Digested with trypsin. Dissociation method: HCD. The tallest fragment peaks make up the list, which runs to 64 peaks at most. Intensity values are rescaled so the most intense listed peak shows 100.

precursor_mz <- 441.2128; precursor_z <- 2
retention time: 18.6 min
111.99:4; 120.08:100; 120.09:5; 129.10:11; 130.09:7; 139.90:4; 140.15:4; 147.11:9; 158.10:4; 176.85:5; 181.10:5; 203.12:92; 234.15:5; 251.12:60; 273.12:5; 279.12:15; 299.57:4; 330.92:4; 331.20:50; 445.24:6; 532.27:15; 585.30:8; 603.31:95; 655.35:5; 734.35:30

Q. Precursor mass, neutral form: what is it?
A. In daltons, 880.411, from (m/z − 1.00728) × 2.

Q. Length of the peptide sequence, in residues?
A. Number of residues: 8.

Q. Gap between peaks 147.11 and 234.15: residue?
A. The gap amounts to 87.04; the matching residue is serine (S) at residue mass 87.03.

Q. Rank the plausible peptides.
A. FMASNPSK [0.98]

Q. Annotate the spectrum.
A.
120.08 Imm-F
129.10 y1-H2O
130.09 y1-NH3
147.11 y1
234.15 y2
251.12 a2
273.12 ASN internal
279.12 b2
331.20 y3
445.24 y4
532.27 y5
585.30 y6-H2O
603.31 y6
734.35 y7

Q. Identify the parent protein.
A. Sodium channel protein type 3 subunit alpha (SCN3A, Q9NY46, Homo sapiens), residues 1878 to 1885 (shared; other genes: 5).